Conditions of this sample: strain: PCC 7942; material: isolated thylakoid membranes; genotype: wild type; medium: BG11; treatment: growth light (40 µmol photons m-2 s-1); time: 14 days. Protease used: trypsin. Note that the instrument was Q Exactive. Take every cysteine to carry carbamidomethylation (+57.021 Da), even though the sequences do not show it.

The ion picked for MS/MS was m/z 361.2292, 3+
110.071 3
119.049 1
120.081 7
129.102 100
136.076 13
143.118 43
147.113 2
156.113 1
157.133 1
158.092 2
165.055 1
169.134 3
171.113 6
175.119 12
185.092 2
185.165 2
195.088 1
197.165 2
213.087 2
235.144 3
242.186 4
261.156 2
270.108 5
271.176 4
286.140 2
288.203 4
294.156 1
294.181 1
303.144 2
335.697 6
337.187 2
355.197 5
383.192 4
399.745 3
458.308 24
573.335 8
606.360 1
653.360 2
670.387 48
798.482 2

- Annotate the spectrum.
  143.118 [a2]; 158.092 [y1-NH3]; 171.113 [b2]; 175.119 [y1]; 185.092 [internal-PD-CO]; 213.087 [internal-PD]; 242.186 [internal-LK]; 270.108 [internal-PDG]; 271.176 [y2-NH3]; 286.140 [internal-DGI]; 288.203 [y2]; 335.697 [y6++]; 383.192 [internal-PDGI]; 399.745 [y7++]; 458.308 [y4]; 573.335 [y5]; 606.360 [b6-H2O]; 653.360 [y6-NH3]; 670.387 [y6]; 798.482 [y7]

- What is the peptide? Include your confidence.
  AVLKPDGIIR
Certainty: confident, 99%

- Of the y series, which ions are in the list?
  y1, y2, y4, y5, y6 and y7.